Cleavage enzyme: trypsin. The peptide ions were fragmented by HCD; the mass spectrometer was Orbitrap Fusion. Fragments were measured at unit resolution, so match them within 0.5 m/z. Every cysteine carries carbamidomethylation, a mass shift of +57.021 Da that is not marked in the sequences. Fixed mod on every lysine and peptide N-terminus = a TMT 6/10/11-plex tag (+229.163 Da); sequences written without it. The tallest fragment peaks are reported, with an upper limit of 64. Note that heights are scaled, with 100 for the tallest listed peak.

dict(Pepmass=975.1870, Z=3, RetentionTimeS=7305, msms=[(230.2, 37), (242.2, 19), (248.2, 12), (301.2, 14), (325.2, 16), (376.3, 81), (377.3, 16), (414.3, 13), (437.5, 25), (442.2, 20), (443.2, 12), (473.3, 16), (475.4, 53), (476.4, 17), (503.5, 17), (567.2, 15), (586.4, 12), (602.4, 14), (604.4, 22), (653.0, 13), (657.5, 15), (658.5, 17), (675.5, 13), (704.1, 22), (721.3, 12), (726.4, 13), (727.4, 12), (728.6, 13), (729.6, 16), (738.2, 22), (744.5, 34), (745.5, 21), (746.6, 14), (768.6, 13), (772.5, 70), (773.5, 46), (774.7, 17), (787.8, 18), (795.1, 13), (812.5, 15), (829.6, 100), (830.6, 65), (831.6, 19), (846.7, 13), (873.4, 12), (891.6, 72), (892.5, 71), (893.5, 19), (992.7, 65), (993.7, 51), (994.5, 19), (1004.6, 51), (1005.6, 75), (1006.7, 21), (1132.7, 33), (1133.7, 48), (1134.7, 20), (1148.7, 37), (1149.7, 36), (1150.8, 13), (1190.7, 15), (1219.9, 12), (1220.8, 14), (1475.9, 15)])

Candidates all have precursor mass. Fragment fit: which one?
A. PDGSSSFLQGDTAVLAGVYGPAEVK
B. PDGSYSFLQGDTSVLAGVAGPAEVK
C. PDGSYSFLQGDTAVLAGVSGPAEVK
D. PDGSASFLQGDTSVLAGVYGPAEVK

D, that is, PDGSASFLQGDTSVLAGVYGPAEVK.

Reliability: secure, 99%
Annotated peaks: 376.3 -> y(1); 475.4 -> y(2); 604.4 -> y(3); 675.5 -> y(4); 772.5 -> y(5); 829.6 -> y(6); 992.7 -> y(7); 1148.7 -> y(9); 1219.9 -> y(10); 442.2 -> b(2); 586.4 -> b(4); 744.5 -> b(6); 891.6 -> b(7); 1004.6 -> b(8); 1132.7 -> b(9); 658.5 -> y(4)-NH3; 812.5 -> y(6)-NH3; 726.4 -> b(6)-H2O; 414.3 -> a(2); 657.5 -> b(5) or y(4)-H2O; 377.3 -> y(1) 13C; 476.4 -> y(2) 13C; 745.5 -> b(6) 13C; 830.6 -> y(6) 13C; 993.7 -> y(7) 13C